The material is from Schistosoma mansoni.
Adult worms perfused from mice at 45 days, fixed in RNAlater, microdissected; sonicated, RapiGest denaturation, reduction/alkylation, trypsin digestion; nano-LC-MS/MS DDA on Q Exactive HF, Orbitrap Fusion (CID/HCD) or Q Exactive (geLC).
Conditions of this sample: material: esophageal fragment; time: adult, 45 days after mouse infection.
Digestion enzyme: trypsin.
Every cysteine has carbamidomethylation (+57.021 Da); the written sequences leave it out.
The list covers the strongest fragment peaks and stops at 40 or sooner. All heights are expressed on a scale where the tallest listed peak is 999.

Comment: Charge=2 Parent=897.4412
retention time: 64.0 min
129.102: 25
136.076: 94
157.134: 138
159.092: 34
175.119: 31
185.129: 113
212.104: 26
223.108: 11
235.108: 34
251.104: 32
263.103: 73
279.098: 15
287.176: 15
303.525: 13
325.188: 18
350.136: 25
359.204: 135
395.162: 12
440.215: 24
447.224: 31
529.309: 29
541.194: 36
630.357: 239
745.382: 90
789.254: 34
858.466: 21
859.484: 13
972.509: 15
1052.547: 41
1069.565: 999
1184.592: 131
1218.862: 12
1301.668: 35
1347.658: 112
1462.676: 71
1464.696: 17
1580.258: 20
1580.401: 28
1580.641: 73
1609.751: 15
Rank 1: ALFDYDPNLDTGLPSR
Posterior probability: 0.99
Elemental formula: C80H120N20O27
Calculated mass: 1792.8632 Da
Explained intensity: 88%
Taxon: Schistosoma mansoni
Observed mass: 1792.868 Da
Peak assignments:
y10: 1069.565
y6: 630.357
a2: 157.134
y3: 359.204
y11: 1184.592
b2: 185.129
y12: 1347.658
immonium Y: 136.076
y7: 745.382
int FD: 263.103
y13: 1462.676
y10-NH3: 1052.547
int FDYD: 541.194
int FD-CO: 235.108
int DY-CO: 251.104
b4: 447.224
y1: 175.119
y5: 529.309
int PN: 212.104
int DPNL: 440.215
y8: 858.466
int PNL: 325.188
y14: 1609.751
int DY: 279.098
y9: 972.509